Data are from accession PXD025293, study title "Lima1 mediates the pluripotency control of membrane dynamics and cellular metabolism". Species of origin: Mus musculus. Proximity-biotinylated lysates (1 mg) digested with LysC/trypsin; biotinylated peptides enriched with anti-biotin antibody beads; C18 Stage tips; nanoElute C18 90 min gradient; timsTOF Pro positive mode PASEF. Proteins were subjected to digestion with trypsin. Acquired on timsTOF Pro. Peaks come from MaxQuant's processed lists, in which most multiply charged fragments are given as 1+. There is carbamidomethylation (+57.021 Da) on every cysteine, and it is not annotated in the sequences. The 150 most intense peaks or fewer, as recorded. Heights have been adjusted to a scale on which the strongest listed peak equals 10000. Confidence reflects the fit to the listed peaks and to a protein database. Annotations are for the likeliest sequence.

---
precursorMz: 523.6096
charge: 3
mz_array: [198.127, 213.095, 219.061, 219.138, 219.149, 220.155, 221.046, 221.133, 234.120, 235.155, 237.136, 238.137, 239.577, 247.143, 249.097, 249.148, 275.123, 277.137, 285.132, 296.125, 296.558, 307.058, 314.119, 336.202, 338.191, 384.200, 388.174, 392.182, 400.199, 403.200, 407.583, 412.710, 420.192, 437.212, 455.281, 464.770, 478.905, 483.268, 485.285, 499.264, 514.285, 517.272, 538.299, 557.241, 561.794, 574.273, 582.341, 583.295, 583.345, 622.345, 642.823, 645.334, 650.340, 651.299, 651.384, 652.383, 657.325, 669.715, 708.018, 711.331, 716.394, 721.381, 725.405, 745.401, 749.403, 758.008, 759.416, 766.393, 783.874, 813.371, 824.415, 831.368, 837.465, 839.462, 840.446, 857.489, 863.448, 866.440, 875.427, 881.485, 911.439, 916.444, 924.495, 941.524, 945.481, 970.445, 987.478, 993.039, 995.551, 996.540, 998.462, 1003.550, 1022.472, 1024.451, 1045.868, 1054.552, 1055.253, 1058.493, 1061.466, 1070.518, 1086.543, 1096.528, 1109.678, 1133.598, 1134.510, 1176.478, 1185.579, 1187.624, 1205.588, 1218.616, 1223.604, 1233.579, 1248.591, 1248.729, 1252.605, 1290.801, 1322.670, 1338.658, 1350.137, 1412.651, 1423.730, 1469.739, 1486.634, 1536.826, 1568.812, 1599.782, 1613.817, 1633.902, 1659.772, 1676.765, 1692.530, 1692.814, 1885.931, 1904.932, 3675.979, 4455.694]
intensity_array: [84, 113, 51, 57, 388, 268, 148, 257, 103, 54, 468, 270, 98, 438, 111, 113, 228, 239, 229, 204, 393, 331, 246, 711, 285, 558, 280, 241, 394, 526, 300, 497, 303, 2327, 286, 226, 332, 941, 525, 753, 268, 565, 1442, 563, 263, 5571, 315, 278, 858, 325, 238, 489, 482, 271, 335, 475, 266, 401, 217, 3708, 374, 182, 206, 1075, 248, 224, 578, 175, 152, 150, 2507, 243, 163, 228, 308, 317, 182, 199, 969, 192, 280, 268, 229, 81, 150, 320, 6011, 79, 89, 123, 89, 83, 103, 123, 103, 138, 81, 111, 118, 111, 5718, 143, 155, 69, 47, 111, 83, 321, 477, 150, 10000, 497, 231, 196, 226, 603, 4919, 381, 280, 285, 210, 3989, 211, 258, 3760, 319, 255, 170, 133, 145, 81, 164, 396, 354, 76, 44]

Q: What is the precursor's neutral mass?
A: Using (m/z − 1.00728) × 3, the mass is 1567.807 Da.

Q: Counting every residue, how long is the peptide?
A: 12 residues long.

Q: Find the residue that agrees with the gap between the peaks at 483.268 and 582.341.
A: Observed 99.073, residue mass 99.068, matched to valine (V).

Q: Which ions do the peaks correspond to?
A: 437.212 = y3 +FDR; 574.273 = y4 +H; 711.331 = y5 +H; 824.415 = y6 +I; 412.710 = y6++; 987.478 = y7 +Y; 1086.543 = y8 +V; 1223.604 = y9 +H; 1322.670 = y10 +V; 1469.739 = y11 +F; 247.143 = b2 +VF; 483.268 = b4 +VH; 582.341 = b5 +V; 745.401 = b6 +Y; 995.551 = b8 +IH; 557.241 = y4-NH3; 970.445 = y7-NH3; 1205.588 = y9-H2O; 219.149 = a2; 1568.812 = prec; 237.136 = VH internal; 275.123 = HH internal; 285.132 = HF internal; 336.202 = VHV internal; 384.200 = FVH internal; 400.199 = HVY internal; 499.264 = VHVY internal

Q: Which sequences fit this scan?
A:
* VFVHVYIHHFDR (0.99)

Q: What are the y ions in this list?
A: y3, y4, y5, y6, y7, y8, y9, y10 and y11.